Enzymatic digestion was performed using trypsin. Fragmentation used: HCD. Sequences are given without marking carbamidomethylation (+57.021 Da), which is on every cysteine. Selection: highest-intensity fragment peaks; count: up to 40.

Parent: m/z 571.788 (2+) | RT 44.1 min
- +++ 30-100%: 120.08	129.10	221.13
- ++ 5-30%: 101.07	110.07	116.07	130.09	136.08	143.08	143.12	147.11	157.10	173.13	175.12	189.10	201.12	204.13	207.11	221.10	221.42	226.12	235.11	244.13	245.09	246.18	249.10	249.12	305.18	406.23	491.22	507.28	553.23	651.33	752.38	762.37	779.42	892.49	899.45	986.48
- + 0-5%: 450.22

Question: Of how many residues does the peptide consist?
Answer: 11 residues.

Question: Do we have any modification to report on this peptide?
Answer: Yes (carbamylation on the N-terminus).

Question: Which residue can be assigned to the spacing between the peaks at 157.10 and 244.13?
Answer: The match is serine (S): gap 87.03, residue mass 87.03.

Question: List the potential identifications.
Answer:
  (+43.01)-ISFTGSTTTGK, almost certain, 99%

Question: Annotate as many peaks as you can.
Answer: 129.10: a1, 120.08: imm F, 221.13: int. FT-CO, 147.11: y1, 651.33: y7, 157.10: b1, 752.38: y8, 986.48: y10, 130.09: y1-NH3, 249.12: int. FT, 226.12: b2-H2O, 305.18: y3, 207.11: int. SF-CO, 899.45: y9, 244.13: b2, 204.13: y2, 406.23: y4, 235.11: int. SF

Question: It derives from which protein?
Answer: Succinate-semialdehyde dehydrogenase, mitochondrial (ALDH5A1, P51649), residues 280 to 290.